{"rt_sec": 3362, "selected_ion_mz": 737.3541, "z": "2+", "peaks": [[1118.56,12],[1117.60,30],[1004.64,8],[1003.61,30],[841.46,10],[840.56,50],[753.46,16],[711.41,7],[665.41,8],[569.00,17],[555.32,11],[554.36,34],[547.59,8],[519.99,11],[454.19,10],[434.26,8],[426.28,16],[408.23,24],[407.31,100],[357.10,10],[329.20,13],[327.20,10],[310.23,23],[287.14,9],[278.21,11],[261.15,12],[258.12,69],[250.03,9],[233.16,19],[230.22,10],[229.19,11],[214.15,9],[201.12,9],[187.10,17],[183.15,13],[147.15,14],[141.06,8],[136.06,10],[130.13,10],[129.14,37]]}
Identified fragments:
129.14,b2
136.06,immonium Y
147.15,y1
258.12,b3
310.23,y2
329.20,a4
357.10,b4
407.31,y3
408.23,y3 isotope
454.19,b5-NH3
554.36,y4
555.32,y4 isotope
665.41,y5-NH3
753.46,y6
840.56,y7
841.46,y7 isotope
1003.61,y8
1004.64,y8 isotope
1117.60,y9
1118.56,y9 isotope
ID: AGEVNYSAQFPYK (0.99)
Modified residues: none
Chemical formula: C68H96N16O21
Monoisotopic mass: 1472.6936 Da
Error: +0.0 ppm
Share of listed intensity explained: 70%
Bond coverage: 10 of 12
Organism: Fusarium oxysporum
Precursor neutral mass: 1472.694 Da

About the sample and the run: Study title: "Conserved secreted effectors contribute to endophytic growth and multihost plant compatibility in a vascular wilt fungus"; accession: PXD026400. The sample was sourced from Fusarium oxysporum f. sp. lycopersici 4287. Apoplastic fluid or culture filtrate concentrated on 3 kDa cutoff Amicon columns, separated by SDS-PAGE, gel pieces excised and in-gel trypsin digested; LC-MS/MS on LTQ Orbitrap Elite. Conditions of this sample: strain: 4287; extract: secreted proteins, 3 kDa cutoff concentrate, in-gel trypsin digest. The peptides come from proteins digested with trypsin. Source instrument: LTQ Orbitrap Elite. Fragment m/z values are accurate only to about 0.5.